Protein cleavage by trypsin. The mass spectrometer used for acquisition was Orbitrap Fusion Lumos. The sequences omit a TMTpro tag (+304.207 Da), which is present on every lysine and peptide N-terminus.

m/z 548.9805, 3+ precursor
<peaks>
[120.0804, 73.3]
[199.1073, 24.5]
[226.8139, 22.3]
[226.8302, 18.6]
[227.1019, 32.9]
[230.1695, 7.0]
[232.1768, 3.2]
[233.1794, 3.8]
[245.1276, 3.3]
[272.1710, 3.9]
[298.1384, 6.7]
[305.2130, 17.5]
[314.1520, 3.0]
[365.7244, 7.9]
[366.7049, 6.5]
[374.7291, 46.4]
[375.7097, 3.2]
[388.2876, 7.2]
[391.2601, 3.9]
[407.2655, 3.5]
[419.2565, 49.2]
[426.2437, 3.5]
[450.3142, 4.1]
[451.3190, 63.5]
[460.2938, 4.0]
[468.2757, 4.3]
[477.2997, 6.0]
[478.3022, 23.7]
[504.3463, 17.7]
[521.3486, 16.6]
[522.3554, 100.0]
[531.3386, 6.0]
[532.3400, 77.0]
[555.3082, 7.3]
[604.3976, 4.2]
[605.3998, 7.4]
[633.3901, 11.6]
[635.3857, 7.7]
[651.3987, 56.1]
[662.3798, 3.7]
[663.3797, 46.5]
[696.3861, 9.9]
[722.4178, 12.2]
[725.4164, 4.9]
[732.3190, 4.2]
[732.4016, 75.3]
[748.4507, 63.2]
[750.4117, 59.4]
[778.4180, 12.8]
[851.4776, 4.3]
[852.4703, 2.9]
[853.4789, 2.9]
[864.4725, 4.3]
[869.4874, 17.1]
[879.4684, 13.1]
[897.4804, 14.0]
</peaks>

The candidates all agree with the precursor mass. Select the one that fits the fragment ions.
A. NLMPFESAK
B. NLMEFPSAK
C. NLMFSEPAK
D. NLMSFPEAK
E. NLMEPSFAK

Answer: D

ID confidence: 99%
Assigned peaks: 451.3190: y(1), 522.3554: y(2), 651.3987: y(3), 748.4507: y(4), 374.7291: y(4)(2+), 419.2565: b(1), 532.3400: b(2), 663.3797: b(3), 750.4117: b(4), 897.4804: b(5), 633.3901: y(3)-18, 365.7244: y(4)-18(2+), 732.4016: b(4)-18, 879.4684: b(5)-18, 391.2601: a(1), 504.3463: a(2), 635.3857: a(3), 722.4178: a(4), 869.4874: a(5), 199.1073: internal PE-28, 227.1019: internal PE, 245.1276: internal FP, 298.1384: internal PEA, 120.0804: immonium F, 305.2130: cleaved tag